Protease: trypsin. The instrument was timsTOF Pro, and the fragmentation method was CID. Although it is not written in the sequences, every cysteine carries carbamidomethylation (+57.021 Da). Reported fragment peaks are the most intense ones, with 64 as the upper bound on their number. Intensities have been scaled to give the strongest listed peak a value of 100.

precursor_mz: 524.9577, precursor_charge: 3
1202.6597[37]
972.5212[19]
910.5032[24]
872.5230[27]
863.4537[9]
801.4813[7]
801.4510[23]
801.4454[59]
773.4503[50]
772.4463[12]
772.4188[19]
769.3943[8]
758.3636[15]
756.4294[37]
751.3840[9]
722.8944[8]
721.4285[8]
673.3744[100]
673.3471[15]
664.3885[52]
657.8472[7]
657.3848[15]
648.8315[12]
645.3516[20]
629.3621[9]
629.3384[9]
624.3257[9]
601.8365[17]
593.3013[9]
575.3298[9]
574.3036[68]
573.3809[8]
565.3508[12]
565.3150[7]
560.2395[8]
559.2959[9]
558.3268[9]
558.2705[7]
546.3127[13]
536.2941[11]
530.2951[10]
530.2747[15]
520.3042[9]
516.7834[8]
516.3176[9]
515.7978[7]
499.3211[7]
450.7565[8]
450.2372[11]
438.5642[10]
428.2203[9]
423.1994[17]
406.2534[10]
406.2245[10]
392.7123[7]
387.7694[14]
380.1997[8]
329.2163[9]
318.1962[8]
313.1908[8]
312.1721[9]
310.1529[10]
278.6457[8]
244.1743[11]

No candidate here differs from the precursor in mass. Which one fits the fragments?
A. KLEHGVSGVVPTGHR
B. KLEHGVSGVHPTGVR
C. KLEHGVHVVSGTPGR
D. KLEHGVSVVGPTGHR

(C)

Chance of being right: 99%
Fragment annotation:
574.3036,y6
673.3744,y7 +V
772.4188,y8 +V
1202.6597,y12
601.8365,y12 2+
722.8944,y14 2+ +LE
565.3150,b5
664.3885,b6 +V
801.4454,b7 +H
450.7565,b8 2+ +V
312.1721,y3-NH3
278.6457,y6-H2O 2+
593.3013,y12-NH3 2+
657.8472,y13-NH3 2+
392.7123,b7-NH3 2+
773.4503,a7
380.1997,int. LEH